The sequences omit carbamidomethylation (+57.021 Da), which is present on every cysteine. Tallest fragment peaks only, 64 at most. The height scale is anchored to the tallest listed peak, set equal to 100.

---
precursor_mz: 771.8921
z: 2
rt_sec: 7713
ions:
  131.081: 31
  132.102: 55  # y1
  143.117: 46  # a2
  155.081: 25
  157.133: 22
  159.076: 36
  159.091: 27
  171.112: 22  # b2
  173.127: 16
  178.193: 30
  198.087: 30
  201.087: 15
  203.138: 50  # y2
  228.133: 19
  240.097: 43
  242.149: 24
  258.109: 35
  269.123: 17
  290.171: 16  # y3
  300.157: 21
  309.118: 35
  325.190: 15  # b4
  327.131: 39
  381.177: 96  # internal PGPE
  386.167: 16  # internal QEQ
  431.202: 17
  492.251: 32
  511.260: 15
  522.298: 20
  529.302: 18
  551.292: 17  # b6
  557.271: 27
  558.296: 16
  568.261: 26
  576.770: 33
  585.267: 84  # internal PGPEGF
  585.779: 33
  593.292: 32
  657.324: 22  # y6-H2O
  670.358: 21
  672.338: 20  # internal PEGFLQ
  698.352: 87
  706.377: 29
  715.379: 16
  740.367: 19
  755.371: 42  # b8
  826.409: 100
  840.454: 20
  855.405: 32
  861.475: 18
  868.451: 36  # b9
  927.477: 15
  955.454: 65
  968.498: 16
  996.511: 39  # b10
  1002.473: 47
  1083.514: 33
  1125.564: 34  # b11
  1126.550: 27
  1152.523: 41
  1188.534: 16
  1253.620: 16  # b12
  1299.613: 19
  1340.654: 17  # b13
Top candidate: GLPGPEGFLQEQSAI (99%)
Modified residues: none | Calculated mass: 1541.7726 Da | Mass error: -1.9 ppm | Share of listed intensity explained: 32% | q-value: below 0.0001 | Organism: Homo sapiens | Order not fixed by the main ion series: G1-L2, P3-G4, P5-E6, G7-F8

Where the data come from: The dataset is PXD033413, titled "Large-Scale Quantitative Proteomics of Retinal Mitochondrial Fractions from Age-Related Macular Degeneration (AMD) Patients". Sampled organism(s): Homo sapiens. Recorded for this sample: material: retinal pigment epithelium, organelle-enriched fraction; clinical group: early AMD (Minnesota Grading System stage 2). The protease here was trypsin. The instrument used was Orbitrap Fusion Lumos.